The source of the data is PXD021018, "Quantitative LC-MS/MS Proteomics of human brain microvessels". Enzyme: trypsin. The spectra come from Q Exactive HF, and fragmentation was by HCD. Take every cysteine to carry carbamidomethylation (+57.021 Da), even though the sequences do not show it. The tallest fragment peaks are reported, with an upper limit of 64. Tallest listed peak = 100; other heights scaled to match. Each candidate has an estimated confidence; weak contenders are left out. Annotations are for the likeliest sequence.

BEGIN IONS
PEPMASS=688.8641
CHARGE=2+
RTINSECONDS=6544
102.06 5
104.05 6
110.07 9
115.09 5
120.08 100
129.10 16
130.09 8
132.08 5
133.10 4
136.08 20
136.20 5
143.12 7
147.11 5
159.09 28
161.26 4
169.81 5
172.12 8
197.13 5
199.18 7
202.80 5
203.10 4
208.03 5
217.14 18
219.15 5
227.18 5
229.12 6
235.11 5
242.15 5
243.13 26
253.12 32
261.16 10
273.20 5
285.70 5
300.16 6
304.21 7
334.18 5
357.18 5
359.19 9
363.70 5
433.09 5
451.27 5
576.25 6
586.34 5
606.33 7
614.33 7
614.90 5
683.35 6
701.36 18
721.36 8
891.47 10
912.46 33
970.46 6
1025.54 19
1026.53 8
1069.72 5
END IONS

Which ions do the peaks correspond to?
253.12  y2
451.27  b4
614.33  b5
701.36  b6
912.46  b8
1025.54  b9
235.11  y2-H2O
334.18  y3-H2O
197.13  b2-H2O
683.35  b6-H2O
586.34  a5
110.07  immonium H
120.08  immonium F
136.08  immonium Y

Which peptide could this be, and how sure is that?
TIVHYSPNLVFS - 99%

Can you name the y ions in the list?
y2.

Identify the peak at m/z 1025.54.
m/z 1025.54 corresponds to b9, i.e. the first 9 residues (TIVHYSPNL), charge 1+.

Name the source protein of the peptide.
Integrin alpha-1 (ITGA1, P56199), residues 857 to 868.

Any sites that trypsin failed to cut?
Zero missed sites.